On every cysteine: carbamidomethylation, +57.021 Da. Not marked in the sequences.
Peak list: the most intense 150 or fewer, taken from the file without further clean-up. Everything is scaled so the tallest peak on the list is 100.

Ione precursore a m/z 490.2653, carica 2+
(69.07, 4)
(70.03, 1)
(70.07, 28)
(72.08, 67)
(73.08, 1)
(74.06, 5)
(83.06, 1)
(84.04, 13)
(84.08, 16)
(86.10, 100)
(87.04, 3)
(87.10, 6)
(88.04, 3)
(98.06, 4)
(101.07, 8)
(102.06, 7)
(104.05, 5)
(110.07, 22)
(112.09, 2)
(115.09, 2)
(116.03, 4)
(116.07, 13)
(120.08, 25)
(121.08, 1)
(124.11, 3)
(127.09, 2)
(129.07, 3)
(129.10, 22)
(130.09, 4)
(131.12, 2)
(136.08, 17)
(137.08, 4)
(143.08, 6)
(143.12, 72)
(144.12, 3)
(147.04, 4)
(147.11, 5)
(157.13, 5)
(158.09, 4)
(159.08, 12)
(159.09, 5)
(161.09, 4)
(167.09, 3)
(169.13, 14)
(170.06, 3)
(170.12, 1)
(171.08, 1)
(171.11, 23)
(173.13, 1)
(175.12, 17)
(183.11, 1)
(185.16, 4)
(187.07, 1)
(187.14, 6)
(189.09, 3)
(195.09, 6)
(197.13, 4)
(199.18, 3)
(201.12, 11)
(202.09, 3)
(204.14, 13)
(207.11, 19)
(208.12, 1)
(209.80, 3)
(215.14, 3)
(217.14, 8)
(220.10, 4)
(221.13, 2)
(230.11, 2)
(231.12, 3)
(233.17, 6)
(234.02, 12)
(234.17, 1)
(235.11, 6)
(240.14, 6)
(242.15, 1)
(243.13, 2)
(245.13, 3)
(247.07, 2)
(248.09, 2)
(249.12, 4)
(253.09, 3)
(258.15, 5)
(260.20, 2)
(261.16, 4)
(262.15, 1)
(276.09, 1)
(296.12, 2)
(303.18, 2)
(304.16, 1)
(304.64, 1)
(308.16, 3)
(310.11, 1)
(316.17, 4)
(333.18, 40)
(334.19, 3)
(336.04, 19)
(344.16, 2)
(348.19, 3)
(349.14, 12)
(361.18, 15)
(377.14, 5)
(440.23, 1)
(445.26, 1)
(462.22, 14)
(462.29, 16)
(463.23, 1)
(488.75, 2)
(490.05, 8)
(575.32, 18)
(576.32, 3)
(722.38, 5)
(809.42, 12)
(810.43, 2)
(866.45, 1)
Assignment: AVSFLEASR
Reliability: 98%
Molecular formula: C43H70N12O14
Calculated mass: 978.5134 Da
Error: +2.7 ppm
Share of listed intensity explained: 48%
Protein's organism: Toxoplasma gondii
Precursor neutral mass: 978.516 Da
Peak assignments: 86.10 = L/I immonium; 143.12 = a2; 72.08 = V immonium; 120.08 = F immonium; 171.11 = b2; 207.11 = SF-CO internal; 575.32 = y5; 175.12 = y1; 84.04 = E-H2O immonium; 159.08 = AS internal; 809.42 = y7; 102.06 = E immonium; 233.17 = FL-CO internal; 87.10 = L/I immonium M+1; 235.11 = SF internal; 240.14 = b3-H2O; 258.15 = b3; 722.38 = y6; 316.17 = y3-NH3; 261.16 = FL internal; 158.09 = y1-NH3; 215.14 = LE-CO internal; 245.13 = y2-NH3; 144.12 = a2 M+1; 348.19 = SFL internal; 576.32 = y5 M+1; 810.43 = y7 M+1; 243.13 = LE internal; 112.09 = R-NH3 immonium; 234.17 = FL-CO internal M+1; 262.15 = y2; 121.08 = F immonium M+1; 73.08 = V immonium M+1; 208.12 = SF-CO internal M+1

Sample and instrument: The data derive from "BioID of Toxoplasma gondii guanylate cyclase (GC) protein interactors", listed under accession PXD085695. Sample species: Toxoplasma gondii RH. Recorded for this sample: strain: RH; material: tachyzoites (purified from human foreskin fibroblasts); treatment: biotin 160 µM; time: 18 h; medium: D10 medium on human foreskin fibroblasts; extract: streptavidin pull-down of biotinylated proteins, on-bead trypsin digest. Digested with trypsin. The mass spectrometer was Q Exactive.